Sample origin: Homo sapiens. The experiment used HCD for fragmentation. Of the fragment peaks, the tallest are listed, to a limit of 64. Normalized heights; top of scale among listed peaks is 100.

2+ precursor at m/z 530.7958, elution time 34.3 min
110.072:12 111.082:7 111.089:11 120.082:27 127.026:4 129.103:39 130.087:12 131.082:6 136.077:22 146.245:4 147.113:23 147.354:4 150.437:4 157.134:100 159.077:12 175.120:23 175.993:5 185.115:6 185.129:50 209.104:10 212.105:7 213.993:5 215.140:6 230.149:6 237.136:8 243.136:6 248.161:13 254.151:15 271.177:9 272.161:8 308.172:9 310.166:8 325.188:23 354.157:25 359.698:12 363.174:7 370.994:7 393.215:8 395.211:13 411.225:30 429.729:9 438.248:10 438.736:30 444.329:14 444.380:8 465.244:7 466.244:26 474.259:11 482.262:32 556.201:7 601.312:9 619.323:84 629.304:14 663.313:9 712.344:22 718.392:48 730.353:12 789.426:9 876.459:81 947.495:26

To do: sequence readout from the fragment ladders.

The uncharged mass of the precursor at m/z 530.7958 (2+) is 1059.577 Da.

Take water plus a proton (19.018) as the start and read the y series from the C-terminus:
y1 147.113: +128.095 = K
y2 248.161: +101.048 = T
y3 411.225: +163.064 = Y
y4 482.262: +71.037 = A
y5 619.323: +137.061 = H
y6 718.392: +99.069 = V
y7 789.426: +71.034 = A
y8 876.459: +87.033 = S
y9 947.495: +71.036 = A
Mass difference, last y ion to MH+: 113.09 = L/I

For the b series, read from the N-terminus and start from a proton (1.007):
b2 185.129: +184.122 = a gap that fits A + L/I (order open)
b3 272.161: +87.032 = S

Matched to LASAVHAYTK, 1059.571 Da calc. The ladders do not distinguish L from I.

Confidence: secure
Assignments: 157.13 [a2], 619.32 [y5], 876.46 [y8], 185.13 [b2], 718.39 [y6], 129.10 [y1-H2O], 482.26 [y4], 411.23 [y3], 438.74 [y8++], 947.50 [y9], 147.11 [y1], 325.19 [b4-H2O], 136.08 [immonium Y], 254.15 [b3-H2O], 248.16 [y2], 395.21 [y7++], 130.09 [y1-NH3], 110.07 [immonium H], 159.08 [int AS], 359.70 [y6++], 474.26 [y9++], 209.10 [int HA], 308.17 [int AVH], 601.31 [y5-H2O], 429.73 [y8-H2O++], 789.43 [y7], 393.22 [y3-H2O], 272.16 [b3], 310.17 [y5++], 237.14 [int VH], 465.24 [y9-H2O++], 230.15 [y2-H2O], 131.08 [int AS-CO]